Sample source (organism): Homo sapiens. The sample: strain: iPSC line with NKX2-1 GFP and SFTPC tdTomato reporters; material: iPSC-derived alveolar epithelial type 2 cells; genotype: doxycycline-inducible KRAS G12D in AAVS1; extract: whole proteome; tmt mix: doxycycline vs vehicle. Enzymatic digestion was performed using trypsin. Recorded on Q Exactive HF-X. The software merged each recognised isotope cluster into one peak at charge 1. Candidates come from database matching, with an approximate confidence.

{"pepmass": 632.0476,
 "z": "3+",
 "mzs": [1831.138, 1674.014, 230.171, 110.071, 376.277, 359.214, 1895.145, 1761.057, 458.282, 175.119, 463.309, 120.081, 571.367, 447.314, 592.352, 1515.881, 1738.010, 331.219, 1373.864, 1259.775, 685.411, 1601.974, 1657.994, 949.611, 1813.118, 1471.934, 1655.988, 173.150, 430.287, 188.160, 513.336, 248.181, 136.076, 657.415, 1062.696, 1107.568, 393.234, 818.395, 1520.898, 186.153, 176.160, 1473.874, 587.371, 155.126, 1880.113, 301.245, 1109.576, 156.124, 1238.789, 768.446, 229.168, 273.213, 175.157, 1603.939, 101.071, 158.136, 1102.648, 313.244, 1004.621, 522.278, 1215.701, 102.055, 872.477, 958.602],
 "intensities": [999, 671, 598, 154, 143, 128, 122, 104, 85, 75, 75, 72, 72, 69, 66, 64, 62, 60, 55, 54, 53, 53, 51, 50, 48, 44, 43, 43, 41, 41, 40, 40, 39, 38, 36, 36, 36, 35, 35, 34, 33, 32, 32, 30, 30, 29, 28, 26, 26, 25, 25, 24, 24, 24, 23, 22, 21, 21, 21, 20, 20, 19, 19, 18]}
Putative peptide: [TMT6plex]-EVLNM[Oxidation]LK[TMT6plex]ESK[TMT6plex] (99%)
Monoisotopic mass: 1893.1214 Da
Precursor error: -0.2 ppm
Cleavages seen: 9 of 9
Protein's organism: Homo sapiens
Measured neutral mass: 1893.121 Da
Order not shown by the fragments: none
Peak identities:
m/z 102.06: immonium E
m/z 230.17: cleaved tag
m/z 331.22: a1
m/z 359.21: b1
m/z 376.28: y1
m/z 430.29: a2
m/z 458.28: b2
m/z 463.31: y2
m/z 571.37: b3
m/z 592.35: y3
m/z 657.42: a4
m/z 685.41: b4
m/z 768.45: b5-CH4SO
m/z 949.61: y4
m/z 1062.70: y5
m/z 1238.79: b7-CH4SO
m/z 1259.78: y7-CH4SO
m/z 1471.93: y9-CH4SO